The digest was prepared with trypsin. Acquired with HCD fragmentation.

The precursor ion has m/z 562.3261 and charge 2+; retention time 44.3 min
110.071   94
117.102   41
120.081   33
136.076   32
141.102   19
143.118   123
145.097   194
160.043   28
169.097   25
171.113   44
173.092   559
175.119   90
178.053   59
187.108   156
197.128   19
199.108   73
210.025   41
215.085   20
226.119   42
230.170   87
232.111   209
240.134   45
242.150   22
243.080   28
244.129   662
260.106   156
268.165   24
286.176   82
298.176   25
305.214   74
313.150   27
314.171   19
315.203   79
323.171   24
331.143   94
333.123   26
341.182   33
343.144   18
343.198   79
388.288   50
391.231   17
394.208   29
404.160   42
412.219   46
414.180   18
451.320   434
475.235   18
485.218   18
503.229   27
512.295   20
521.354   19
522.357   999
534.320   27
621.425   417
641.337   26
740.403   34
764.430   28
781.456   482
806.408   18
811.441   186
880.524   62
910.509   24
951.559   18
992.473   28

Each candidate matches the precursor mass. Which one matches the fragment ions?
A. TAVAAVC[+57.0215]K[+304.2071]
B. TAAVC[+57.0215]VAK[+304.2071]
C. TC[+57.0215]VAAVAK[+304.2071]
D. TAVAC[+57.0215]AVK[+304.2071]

Final answer: B, TAAVC[+57.0215]VAK[+304.2071]. b and y ions with a match: 6 for A, 11 for B, 4 for C and 8 for D.

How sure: high, 99%
Fragment matches: y2 at 522.36, b3 at 244.13, b2 at 173.09, y4 at 781.46, y1 at 451.32, y3 at 621.43, VC[+57.0215]-CO internal at 232.11, a2 at 145.10, VC[+57.0215] internal at 260.11, AV-CO internal at 143.12, AVC[+57.0215] internal at 331.14, a4 at 315.20, b4 at 343.20, intact tag at 305.21, y5 at 880.52, AV internal at 171.11, b3-H2O at 226.12, y4-NH3 at 764.43, b5 at 503.23, AAV internal at 242.15, b5-H2O at 485.22, y6 at 951.56, a5 at 475.24, y4++ at 391.23